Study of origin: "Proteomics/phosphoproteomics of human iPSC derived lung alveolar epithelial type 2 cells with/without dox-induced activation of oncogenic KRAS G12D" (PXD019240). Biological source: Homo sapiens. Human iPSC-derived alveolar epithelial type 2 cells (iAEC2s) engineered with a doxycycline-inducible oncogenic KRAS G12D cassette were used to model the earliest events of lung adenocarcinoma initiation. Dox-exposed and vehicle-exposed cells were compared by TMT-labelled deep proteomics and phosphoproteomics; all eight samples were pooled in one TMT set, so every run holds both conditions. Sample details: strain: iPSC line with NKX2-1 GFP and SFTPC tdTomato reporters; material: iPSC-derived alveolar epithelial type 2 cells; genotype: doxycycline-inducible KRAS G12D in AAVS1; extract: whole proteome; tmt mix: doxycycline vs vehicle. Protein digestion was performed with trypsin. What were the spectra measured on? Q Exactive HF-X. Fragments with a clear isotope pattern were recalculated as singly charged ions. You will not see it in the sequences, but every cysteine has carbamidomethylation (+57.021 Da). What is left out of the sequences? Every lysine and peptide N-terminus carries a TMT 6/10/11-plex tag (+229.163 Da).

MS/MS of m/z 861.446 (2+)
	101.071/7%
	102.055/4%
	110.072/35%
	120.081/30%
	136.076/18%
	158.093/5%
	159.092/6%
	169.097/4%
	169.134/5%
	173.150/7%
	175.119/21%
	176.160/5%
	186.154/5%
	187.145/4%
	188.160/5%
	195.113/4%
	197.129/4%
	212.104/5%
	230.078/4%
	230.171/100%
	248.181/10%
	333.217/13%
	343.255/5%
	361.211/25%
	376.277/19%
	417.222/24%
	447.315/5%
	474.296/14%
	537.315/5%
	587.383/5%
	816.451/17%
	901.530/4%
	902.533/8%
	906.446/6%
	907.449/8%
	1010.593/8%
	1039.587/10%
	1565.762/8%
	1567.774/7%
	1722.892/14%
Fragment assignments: 175.119 (y1), 417.222 (y3), 906.446 (y7), 361.211 (b1), 474.296 (b2), 587.383 (b3), 816.451 (b5), 158.093 (y1-NH3), 333.217 (a1), 101.071 (imm. Q), 120.081 (imm. F), 230.171 (whole tag)
Putative peptide: MLLNDFLNDQNR
Confidence in the match: firm
PTMs: only the fixed ones; Molecular formula: C71[13C]4H121N20[15N]O23S; Calculated mass: 1720.8769 Da; Explained intensity: 55%; Bond coverage: 6 of 11; Protein: Hydroxymethylglutaryl-CoA synthase, cytoplasmic (HMGCS1, Q01581); Position in protein: 278-289; Protein's organism: Homo sapiens; Order taken from the database: N4-D5, F6-D9, Q10-N11